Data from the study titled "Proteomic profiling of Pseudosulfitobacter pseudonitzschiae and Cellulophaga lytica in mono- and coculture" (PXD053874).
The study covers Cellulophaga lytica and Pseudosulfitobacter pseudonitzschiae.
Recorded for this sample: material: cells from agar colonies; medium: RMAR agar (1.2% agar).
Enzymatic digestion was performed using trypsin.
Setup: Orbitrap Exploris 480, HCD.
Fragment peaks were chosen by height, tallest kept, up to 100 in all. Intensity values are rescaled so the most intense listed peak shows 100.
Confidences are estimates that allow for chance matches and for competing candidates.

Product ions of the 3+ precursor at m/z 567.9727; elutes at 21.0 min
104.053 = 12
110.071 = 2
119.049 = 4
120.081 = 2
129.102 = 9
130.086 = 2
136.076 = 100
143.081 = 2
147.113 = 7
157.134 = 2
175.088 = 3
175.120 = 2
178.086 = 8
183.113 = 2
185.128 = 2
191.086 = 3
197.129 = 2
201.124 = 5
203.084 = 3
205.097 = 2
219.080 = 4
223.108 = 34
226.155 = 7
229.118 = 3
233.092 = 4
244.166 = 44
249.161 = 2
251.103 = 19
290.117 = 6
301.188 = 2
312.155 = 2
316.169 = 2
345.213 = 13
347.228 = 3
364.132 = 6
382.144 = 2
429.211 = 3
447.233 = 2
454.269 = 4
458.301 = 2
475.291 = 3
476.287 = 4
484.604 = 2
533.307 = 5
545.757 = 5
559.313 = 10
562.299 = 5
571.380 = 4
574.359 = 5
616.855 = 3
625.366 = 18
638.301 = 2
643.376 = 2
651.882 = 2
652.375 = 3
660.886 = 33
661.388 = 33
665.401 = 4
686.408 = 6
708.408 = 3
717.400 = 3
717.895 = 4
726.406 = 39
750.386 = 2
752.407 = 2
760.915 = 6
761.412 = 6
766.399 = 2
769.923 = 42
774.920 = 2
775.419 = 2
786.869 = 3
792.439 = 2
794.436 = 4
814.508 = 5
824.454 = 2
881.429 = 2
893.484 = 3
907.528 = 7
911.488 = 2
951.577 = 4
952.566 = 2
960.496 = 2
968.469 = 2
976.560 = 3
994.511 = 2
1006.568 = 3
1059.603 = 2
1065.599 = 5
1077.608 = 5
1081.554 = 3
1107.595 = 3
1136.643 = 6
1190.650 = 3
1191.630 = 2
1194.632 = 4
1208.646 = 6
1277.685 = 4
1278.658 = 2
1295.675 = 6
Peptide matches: {"YSMALANHKDIITPK": "99%"}
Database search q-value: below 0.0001 | Observed mass: 1700.896 Da | Residues the ladder does not order: none
Annotated peaks:
M immonium: 104.05
H immonium: 110.07
y1-H2O: 129.10
y1-NH3: 130.09
Y immonium: 136.08
y1: 147.11
internal-AL-CO: 157.13
internal-MA-CO: 175.09
internal-AL: 185.13
internal-SM-CO: 191.09
internal-DI-CO: 201.12
internal-MA: 203.08
internal-SM: 219.08
a2: 223.11
y2-H2O: 226.16
internal-DI: 229.12
b2-H2O: 233.09
y2: 244.17
b2: 251.10
internal-SMA: 290.12
internal-MAL: 316.17
y3: 345.21
b3-H2O: 364.13
b3: 382.14
y4: 458.30
y8^2+: 476.29
y13^3+: 484.60
y9^2+: 533.31
precursor-NH3^3+: 562.30
y5: 571.38
y11-NH3^2+: 616.86
y11^2+: 625.37
y12-H2O^2+: 651.88
y12-NH3^2+: 652.38
y12^2+: 660.89
y12^2+ isotope: 661.39
y6: 686.41
y13-H2O^2+: 717.40
y13-NH3^2+: 717.90
y13^2+: 726.41
y14-H2O^2+: 760.92
y14-NH3^2+: 761.41
y14^2+: 769.92
y7: 814.51
y9: 1065.60
y10: 1136.64